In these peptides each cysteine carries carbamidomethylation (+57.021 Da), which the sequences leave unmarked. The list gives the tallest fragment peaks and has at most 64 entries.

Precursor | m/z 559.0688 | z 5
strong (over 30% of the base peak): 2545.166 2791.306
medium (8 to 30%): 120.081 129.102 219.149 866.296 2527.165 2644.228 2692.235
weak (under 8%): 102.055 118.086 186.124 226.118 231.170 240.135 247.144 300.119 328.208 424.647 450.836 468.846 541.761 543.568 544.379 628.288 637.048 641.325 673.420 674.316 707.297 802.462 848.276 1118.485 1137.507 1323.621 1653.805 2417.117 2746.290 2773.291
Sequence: FVEKCCKADDKETCFAEEGKKLV, probability 90%
Modified residues: only the fixed ones
Chemical formula: C119H191N31O40S3
Precursor mass error: +1.8 ppm
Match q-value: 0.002
Source protein: Albumin (ALB, P02768)
Protein positions: 578-600
Protein's organism: Homo sapiens
Precursor neutral mass: 2790.308 Da
Fragment ions:
y1: 118.086
y2: 231.170
y5: 544.379
y6: 673.420
y7: 802.462
y11²⁺: 641.325
y14: 1653.805
y21: 2545.166
y22: 2644.228
b2: 247.144
y6-H2O²⁺: 328.208
y21-H2O: 2527.165
a2: 219.149
parent: 2791.306
internal GK: 186.124
Imm-E: 102.055
Imm-F: 120.081

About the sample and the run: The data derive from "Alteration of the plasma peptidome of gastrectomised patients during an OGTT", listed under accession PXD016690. Sample: Homo sapiens. Conditions of this sample: material: blood plasma; extract: acetonitrile precipitation and HLB solid-phase extraction (peptides). The peptides were analyzed without enzymatic digestion. Data acquired on Q Exactive.